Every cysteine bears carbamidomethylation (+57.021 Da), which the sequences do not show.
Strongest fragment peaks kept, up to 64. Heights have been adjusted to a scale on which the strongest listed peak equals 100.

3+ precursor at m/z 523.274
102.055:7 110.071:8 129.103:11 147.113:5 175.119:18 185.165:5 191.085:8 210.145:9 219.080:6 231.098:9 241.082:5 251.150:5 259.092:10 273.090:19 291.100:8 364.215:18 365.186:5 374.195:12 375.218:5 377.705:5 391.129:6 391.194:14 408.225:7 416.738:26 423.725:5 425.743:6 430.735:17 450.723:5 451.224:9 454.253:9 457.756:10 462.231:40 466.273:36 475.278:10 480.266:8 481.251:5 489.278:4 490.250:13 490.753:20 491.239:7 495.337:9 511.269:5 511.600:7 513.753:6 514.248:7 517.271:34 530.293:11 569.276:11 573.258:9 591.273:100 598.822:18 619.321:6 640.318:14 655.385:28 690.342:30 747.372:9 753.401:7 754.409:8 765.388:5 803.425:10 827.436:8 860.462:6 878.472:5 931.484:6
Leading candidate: EELHKQLVEASER
Probability: 99%
Intensity explained: 51%
Bonds covered: 10 of 12
Source protein: Serine/threonine-protein kinase MRCK beta (CDC42BPB, Q9Y5S2)
Order not shown by the fragments: S11-E12
What each peak is: 175.12 y1 +R | 391.19 y3 +SE | 462.23 y4 +A | 591.27 y5 +E | 690.34 y6 +V | 803.43 y7 +L | 931.48 y8 +Q | 530.29 y9^2 +K | 598.82 y10^2 +H | 259.09 b2 +EE | 765.39 b6 | 878.47 b7 +L | 489.28 b8^2 +V | 573.26 y5-H2O | 241.08 b2-H2O | 619.32 b5-H2O | 747.37 b6-H2O | 374.20 b6-H2O^2 | 860.46 b7-H2O | 430.74 b7-H2O^2 | 480.27 b8-H2O^2 | 102.06 a1 | 231.10 a2 | 517.27 precursor-H2O^3 | 251.15 int LH | 110.07 H immonium

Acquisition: Species sampled: Homo sapiens. Proteins were proteolysed with trypsin. For these spectra the fragmentation method was HCD.